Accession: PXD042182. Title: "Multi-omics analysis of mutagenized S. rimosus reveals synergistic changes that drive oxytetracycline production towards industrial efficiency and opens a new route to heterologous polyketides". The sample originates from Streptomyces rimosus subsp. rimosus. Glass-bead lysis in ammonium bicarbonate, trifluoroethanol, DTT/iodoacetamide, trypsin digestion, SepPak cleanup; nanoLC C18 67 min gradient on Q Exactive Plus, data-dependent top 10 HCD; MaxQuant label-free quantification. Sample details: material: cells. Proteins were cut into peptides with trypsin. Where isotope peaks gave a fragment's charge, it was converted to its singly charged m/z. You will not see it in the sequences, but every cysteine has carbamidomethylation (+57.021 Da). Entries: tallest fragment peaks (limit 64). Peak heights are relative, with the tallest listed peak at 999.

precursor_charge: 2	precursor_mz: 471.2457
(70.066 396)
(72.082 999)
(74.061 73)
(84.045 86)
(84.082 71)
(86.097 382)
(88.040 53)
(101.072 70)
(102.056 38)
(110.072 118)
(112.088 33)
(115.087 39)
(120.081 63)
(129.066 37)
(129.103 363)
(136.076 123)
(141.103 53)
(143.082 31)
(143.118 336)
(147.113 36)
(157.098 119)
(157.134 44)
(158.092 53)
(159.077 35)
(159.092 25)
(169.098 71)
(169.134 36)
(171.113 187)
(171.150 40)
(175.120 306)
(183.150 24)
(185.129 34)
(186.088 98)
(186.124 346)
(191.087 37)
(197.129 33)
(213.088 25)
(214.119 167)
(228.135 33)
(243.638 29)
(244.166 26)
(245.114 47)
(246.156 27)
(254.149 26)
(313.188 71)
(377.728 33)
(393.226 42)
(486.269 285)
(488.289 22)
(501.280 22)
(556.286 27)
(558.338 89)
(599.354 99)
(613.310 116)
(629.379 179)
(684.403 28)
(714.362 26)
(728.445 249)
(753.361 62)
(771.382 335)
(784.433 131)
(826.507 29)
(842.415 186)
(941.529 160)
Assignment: VAGTGYFAR [near certain, 99%]
Precursor mass error: +0.2 ppm
Intensity explained: 40%
Protein: Peptide deformylase (def1, A0ABY3YYM1)
Location: 162-170
Taxon: Streptomyces rimosus
Neutral mass: 940.477 Da
Fragment assignments:
  175.120 y1 +R
  246.156 y2 +A
  393.226 y3 +F
  556.286 y4 +Y
  613.310 y5 +G
  714.362 y6 +T
  771.382 y7 +G
  842.415 y8 +A
  171.113 b2 +VA
  228.135 b3 +G
  158.092 y1-NH3
  143.118 a2
  72.082 imm(V)
  74.061 imm(T)
  112.088 imm(R-NH3)
  120.081 imm(F)
  136.076 imm(Y)